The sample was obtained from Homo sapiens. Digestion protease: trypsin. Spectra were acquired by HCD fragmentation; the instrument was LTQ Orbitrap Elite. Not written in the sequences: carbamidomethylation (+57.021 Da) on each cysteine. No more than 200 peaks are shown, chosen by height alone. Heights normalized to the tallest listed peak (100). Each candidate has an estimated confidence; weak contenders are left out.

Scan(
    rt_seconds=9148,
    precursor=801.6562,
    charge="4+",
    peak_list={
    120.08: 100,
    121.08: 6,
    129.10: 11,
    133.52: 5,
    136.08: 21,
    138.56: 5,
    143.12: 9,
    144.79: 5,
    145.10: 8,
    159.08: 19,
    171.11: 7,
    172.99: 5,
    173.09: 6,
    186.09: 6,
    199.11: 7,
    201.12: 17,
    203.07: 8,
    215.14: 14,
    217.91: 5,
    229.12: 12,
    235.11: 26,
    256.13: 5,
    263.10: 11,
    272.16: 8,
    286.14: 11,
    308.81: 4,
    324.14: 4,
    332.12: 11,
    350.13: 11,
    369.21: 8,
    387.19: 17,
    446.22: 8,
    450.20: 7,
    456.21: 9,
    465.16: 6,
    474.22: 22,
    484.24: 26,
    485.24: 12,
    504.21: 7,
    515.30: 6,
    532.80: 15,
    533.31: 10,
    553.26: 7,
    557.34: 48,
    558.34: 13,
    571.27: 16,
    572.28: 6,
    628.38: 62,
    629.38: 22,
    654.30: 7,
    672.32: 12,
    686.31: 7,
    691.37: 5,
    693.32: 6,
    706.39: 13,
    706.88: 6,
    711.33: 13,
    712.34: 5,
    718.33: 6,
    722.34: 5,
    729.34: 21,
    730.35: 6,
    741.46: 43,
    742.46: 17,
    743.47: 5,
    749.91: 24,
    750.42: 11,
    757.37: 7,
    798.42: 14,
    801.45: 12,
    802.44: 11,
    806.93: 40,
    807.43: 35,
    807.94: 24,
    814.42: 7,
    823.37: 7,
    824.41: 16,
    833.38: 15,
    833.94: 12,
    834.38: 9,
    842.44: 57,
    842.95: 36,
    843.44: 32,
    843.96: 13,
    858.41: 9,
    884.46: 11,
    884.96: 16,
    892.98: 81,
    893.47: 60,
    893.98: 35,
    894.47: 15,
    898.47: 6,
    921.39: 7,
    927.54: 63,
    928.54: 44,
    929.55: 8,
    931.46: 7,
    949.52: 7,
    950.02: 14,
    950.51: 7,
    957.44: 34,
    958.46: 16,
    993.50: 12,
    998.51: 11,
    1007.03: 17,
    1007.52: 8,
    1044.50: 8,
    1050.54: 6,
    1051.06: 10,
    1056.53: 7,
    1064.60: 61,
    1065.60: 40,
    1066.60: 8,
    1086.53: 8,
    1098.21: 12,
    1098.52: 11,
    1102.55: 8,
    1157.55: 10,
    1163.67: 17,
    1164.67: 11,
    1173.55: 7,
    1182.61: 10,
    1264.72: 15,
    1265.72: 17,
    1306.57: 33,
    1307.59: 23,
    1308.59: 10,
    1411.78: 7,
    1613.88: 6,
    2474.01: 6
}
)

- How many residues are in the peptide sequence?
  Residue count: 30.

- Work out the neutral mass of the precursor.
  Evaluating 4 × (m/z − 1.00728) gives 3202.596 Da.

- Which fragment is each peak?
  120.08 [immonium F], 121.08 [immonium F isotope], 143.12 [GL-CO internal], 145.10 [TA-CO internal], 159.08 [b2], 171.11 [GL internal], 173.09 [TA internal], 186.09 [AN internal], 201.12 [TV internal], 203.07 [DS internal], 215.14 [y2-H2O], 229.12 [LD internal], 235.11 [FS internal], 263.10 [DF internal], 272.16 [b3], 286.14 [GLD internal], 332.12 [DFS-H2O internal], 350.13 [DFS internal], 369.21 [PTGI internal], 387.19 [b4], 446.22 [a5], 450.20 [NSFT internal], 456.21 [b5-H2O], 465.16 [DFSD internal], 474.22 [b5], 484.24 [PTGID internal], 485.24 [PTGID internal isotope], 532.80 [y9^2+], 533.31 [y9^2+ isotope], 553.26 [b6-H2O], 557.34 [y5], 558.34 [y5 isotope], 571.27 [b6], 628.38 [y6], 629.38 [y6 isotope], 654.30 [b7-H2O], 672.32 [b7], 706.39 [y12^2+], 711.33 [b8-H2O], 712.34 [b8-H2O isotope], 729.34 [b8], 730.35 [b8 isotope], 741.46 [y7], 742.46 [y7 isotope], 743.47 [y7 2nd isotope], 749.91 [y13^2+], 750.42 [y13^2+ isotope], 798.42 [y14-NH3^2+], 806.93 [y14^2+], 807.43 [y14^2+ isotope], 824.41 [b9-H2O], 833.94 [y15-NH3^2+], 842.44 [b9], 843.44 [b9 isotope], 884.46 [y16-NH3^2+], 884.96 [y16-NH3^2+ isotope], 892.98 [y16^2+], 893.47 [y16^2+ isotope], 893.98 [y16^2+ 2nd isotope], 927.54 [y8], 928.54 [y8 isotope], 929.55 [y8 2nd isotope], 949.52 [y17^2+], 950.02 [y17^2+ isotope], 957.44 [b10], 958.46 [b10 isotope], 998.51 [y18-NH3^2+], 1007.03 [y18^2+], 1050.54 [y19^2+], 1064.60 [y9], 1065.60 [y9 isotope], 1066.60 [y9 2nd isotope], 1086.53 [b11-H2O], 1163.67 [y10], 1164.67 [y10 isotope], 1173.55 [b12-H2O], 1264.72 [y11], 1265.72 [y11 isotope], 1306.57 [b13], 1411.78 [y12]

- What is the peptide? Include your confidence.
  TGLDSPTGIDFSDITANSFTVHWIAPRATI (0.99)